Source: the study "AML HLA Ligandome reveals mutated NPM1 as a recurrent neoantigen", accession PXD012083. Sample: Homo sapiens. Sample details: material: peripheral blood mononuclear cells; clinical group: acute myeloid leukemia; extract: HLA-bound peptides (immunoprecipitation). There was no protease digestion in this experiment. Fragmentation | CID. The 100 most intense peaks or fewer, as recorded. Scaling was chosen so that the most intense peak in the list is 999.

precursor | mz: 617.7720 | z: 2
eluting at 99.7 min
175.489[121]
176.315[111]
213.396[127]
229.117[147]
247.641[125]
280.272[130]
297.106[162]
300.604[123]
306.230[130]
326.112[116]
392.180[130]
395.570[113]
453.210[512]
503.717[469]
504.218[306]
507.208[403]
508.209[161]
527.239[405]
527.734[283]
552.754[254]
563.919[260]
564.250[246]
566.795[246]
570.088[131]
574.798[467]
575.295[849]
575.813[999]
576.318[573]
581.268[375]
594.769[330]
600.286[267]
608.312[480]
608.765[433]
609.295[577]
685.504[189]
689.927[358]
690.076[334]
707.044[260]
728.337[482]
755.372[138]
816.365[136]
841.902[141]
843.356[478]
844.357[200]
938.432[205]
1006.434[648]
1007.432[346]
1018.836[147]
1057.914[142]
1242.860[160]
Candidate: LDYDFQRDY
Est. probability: 99%
PTMs: none | Mass error: -0.6 ppm | Explained intensity: 41% | Cleavages seen: 7 of 8 | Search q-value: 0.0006 | Protein match: Heterogeneous nuclear ribonucleoproteins C1/C2 (HNRNPC, P07910) | Position in protein: 124-132 | Species: Homo sapiens | Order not fixed by the main ion series: L1-D2
Ions assigned: 1006.434 is y7, 453.210 is y3, 728.337 is y5, 843.356 is y6, 503.717 is y7^2+, 608.765 is prec-18^2+, 527.239 is b8^2+, 507.208 is b4, 581.268 is y4, 1007.432 is y7 13C, 504.218 is y7^2+ 13C, 564.250 is y4-17, 938.432 is b7, 844.357 is y6 13C, 297.106 is y2, 508.209 is b4 13C, 229.117 is b2, 392.180 is b3